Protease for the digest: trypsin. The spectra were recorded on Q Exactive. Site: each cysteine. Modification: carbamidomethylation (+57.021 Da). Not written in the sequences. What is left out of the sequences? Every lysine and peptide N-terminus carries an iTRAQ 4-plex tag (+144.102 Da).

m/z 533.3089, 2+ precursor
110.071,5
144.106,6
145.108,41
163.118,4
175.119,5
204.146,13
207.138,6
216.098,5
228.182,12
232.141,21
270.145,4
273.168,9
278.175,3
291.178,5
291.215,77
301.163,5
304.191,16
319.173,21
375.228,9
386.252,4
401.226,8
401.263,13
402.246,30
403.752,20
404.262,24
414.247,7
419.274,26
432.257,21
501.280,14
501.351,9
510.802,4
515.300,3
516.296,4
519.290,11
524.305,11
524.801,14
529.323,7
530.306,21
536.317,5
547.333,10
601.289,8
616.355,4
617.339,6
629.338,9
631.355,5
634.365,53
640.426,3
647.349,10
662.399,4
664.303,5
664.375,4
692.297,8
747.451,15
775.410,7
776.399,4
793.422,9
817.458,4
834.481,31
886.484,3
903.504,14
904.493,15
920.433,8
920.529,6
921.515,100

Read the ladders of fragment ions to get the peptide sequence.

The neutral mass is 1064.603 Da for the 2+ precursor at m/z 533.3089.

Beginning at water plus a proton (19.018), read the y ions from the C-terminus:
y1 291.215: +272.197 = K(+144.10)
y2 419.274: +128.059 = Q
y3 547.333: +128.059 = Q
y4 634.365: +87.032 = S
y5 747.451: +113.086 = L/I
y6 834.481: +87.030 = S
From: last y ion; to: whole peptide (MH+); difference: 231.13 = S with the terminal +144.10

b ladder (N-terminus first), start = proton (1.007):
b1 232.141: +231.134 = S with the terminal +144.10
b2 319.173: +87.032 = S
b3 432.257: +113.084 = L/I
b4 519.290: +87.033 = S
b5 647.349: +128.059 = Q
b6 775.410: +128.061 = Q
Difference between MH+ less water and the last b ion: 272.19 = K(+144.10)

Matched to SSLSQQK, 1064.607 Da calc. Note that the steps do not separate L from I.

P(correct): 0.99
Interpreted peaks:
| m/z | ion |
|---|---|
| 291.215 | y1 |
| 634.365 | y4 |
| 145.108 | cleaved tag |
| 834.481 | y6 |
| 402.246 | y2-NH3 |
| 419.274 | y2 |
| 404.262 | a3 |
| 530.306 | y3-NH3 |
| 319.173 | b2 |
| 432.257 | b3 |
| 232.141 | b1 |
| 747.451 | y5 |
| 524.801 | precursor-NH3++ |
| 501.280 | b4-H2O |
| 204.146 | a1 |
| 401.263 | y2-H2O |
| 519.290 | b4 |
| 524.305 | precursor-H2O++ |
| 547.333 | y3 |
| 647.349 | b5 |
| 629.338 | b5-H2O |
| 414.247 | b3-H2O |
| 529.323 | y3-H2O |
| 775.410 | b6 |
| 617.339 | y4-NH3 |
| 291.178 | a2 |
| 301.163 | b2-H2O |
| 216.098 | int(SQ) |
| 616.355 | y4-H2O |
| 817.458 | y6-NH3 |